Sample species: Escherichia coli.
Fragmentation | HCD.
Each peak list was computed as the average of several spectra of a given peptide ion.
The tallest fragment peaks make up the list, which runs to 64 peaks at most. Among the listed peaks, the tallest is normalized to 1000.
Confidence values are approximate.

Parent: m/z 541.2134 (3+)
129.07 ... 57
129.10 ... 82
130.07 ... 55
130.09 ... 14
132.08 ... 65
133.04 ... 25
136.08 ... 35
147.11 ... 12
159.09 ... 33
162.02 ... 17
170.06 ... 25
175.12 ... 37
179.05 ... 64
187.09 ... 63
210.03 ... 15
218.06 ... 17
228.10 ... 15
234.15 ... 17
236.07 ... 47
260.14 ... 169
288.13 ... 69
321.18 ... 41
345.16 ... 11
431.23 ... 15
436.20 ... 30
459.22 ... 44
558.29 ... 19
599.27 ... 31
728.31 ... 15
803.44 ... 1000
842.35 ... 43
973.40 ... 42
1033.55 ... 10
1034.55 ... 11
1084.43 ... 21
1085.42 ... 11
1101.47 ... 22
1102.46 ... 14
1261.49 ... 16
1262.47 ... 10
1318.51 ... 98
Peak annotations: y1 147.11 | y2 234.15 | y3 321.18 | y4 436.20 | y5 599.27 | y6 728.31 | y7 842.35 | b2 288.13 | b3 345.16 | y1-H2O 129.10 | y1-NH3 130.09 | a2 260.14 | imm C(cam) 133.04 | imm Y 136.08 | imm W 159.09
Top candidate: TWGC(cam)QM(ox)NEYDSSK (weak) or TW(ox)GC(cam)QMNEYDSSK (weak)
Protein match: tRNA-2-methylthio-N(6)-dimethylallyladenosine synthase (miaB, P0AEI1); Protein positions: 9-21